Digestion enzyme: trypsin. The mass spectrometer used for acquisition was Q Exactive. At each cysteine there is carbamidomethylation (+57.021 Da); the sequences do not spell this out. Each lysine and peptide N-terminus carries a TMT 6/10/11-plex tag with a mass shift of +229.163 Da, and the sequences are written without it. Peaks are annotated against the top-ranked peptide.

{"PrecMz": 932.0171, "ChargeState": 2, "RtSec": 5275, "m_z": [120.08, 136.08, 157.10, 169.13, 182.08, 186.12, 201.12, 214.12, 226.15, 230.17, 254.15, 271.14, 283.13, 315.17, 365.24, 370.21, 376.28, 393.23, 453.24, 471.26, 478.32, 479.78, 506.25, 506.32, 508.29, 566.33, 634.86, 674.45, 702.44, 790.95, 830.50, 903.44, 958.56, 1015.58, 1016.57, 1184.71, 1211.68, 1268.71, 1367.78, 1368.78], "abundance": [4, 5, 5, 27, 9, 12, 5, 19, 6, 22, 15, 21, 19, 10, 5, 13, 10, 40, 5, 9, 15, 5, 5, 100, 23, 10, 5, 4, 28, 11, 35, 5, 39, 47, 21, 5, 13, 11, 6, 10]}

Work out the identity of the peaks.
imm. Y = 136.08, internal-VG = 157.10, y1 = 182.08, internal-VN-CO = 186.12, internal-VT = 201.12, internal-VN = 214.12, tag ion = 230.17, internal-GPV = 254.15, internal-GVN = 271.14, y2 = 283.13, internal-NVT = 315.17, a1 = 365.24, internal-VGVN = 370.21, b1 = 393.23, internal-PVQQ = 453.24, a2 = 478.32, b2 = 506.32, internal-PVGVNV = 566.33, b4 = 702.44, b5 = 830.50, b6 = 958.56, b7 = 1015.58, b10 = 1268.71, b11 = 1367.78

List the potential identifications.
YIPVQQGPVGVNVTY (99%)

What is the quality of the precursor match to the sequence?
We calculate m/z 932.0143, so the error is +3.0 ppm.